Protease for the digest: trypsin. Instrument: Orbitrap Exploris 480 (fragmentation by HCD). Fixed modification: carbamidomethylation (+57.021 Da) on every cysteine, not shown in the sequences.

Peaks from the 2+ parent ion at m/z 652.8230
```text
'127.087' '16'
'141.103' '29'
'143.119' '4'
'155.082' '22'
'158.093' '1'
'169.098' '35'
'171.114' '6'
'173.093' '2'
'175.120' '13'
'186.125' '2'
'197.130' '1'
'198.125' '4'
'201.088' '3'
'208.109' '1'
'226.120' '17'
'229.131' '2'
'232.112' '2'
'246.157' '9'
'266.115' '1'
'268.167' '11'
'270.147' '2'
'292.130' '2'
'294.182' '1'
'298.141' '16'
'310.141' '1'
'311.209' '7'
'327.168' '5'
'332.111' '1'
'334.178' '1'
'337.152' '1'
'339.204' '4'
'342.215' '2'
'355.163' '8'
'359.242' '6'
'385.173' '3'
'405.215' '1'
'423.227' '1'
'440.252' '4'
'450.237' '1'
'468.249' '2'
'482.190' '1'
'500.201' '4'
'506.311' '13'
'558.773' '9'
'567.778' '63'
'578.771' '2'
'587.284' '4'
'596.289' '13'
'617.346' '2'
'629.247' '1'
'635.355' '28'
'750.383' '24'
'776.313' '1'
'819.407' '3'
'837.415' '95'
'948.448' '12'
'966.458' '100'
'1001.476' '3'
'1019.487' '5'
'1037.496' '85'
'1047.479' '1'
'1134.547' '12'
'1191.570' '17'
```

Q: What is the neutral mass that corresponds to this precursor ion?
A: From (m/z − 1.00728) × 2 we get 1303.631 Da.

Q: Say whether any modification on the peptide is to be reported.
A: None.

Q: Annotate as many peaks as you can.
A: 175.120: y1, 246.157: y2, 359.242: y3, 506.311: y4, 635.355: y5, 750.383: y6, 837.415: y7, 966.458: y8, 1037.496: y9, 1134.547: y10, 567.778: y10^2, 1191.570: y11, 596.289: y11^2, 171.114: b2, 268.167: b3, 339.204: b4, 468.249: b5, 158.093: y1-17, 229.131: y2-17, 342.215: y3-17, 617.346: y5-18, 819.407: y7-18, 948.448: y8-18, 1019.487: y9-18, 558.773: y10-18^2, 587.284: y11-18^2, 450.237: b5-18, 143.119: a2, 311.209: a4, 440.252: a5, 127.087: int GP-28, 141.103: int PA-28, 155.082: int GP, 169.098: int PA, 173.093: int AE-28, 201.088: int AE, 226.120: int GPA, 298.141: int PAE, 332.111: int ESD, 355.163: int GPAE, 385.173: int PAES, 500.201: int PAESD, 629.247: int PAESDE

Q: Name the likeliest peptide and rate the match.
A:
1. LGPAESDEFLAR (confidence 90%)

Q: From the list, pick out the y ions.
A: y1, y2, y3, y4, y5, y6, y7, y8, y9, y10 and y11.

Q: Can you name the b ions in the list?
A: b2, b3, b4 and b5.

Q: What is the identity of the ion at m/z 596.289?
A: The peak at m/z 596.289 is assigned to y11^2, which represents the last 11 residues (GPAESDEFLAR), charge 2+.